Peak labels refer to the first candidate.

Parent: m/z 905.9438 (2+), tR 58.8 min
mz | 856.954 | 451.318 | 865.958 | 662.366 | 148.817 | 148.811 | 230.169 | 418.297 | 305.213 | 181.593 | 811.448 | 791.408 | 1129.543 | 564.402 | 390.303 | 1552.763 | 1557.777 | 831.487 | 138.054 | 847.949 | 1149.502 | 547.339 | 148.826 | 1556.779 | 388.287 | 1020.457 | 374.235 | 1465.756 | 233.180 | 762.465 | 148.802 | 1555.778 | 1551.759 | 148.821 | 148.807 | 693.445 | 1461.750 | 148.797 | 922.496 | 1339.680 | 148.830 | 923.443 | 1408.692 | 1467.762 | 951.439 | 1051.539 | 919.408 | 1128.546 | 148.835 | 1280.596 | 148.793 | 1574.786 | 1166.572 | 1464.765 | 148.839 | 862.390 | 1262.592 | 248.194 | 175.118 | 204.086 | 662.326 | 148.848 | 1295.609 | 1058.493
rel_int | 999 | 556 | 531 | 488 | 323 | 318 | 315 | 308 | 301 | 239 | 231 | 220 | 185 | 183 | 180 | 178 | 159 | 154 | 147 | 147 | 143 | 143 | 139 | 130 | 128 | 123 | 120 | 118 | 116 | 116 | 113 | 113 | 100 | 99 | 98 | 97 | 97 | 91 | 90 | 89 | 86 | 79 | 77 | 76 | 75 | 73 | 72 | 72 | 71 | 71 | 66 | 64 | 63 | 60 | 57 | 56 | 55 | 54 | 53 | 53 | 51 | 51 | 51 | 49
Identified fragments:
* 305.213 = whole tag
* 390.303 = a1
* 418.297 = b1
* 451.318 = y1
* 547.339 = b2
* 564.402 = y2
* 662.366 = b3
* 693.445 = y3
* 762.465 = y4-H3PO4
* 791.408 = b4
* 856.954 = prec-H3PO4++
* 922.496 = y5-H3PO4
* 923.443 = a5
* 951.439 = b5
* 1051.539 = y6-H3PO4
* 1166.572 = y7-H3PO4
* 1262.592 = b8-H3PO4
* 1295.609 = y8-H3PO4
Possible identities:
1) [TMTpro]-LEDEC[Carbamidomethyl]S[Phospho]ELK[TMTpro] | 99%
PTMs: a TMTpro tag on the N-terminus, carbamidomethylation on C5, phosphorylation on S6 and a TMTpro tag on K9
Calculated monoisotopic mass: 1809.8717 Da
Cleavages seen: 8 of 8
Residues the ladder does not order: none

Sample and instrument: The sample derives from Mus musculus. The sample: strain: Collaborative Cross strains (mixed in multiplex); material: heart; treatment: fasted 6 hours; extract: Fe-NTA phosphopeptide enrichment; multiplexed samples: male and female mice of 58 Collaborative Cross strains plus pooled reference. The peptides come from proteins digested with trypsin. Peptide fragmentation: HCD.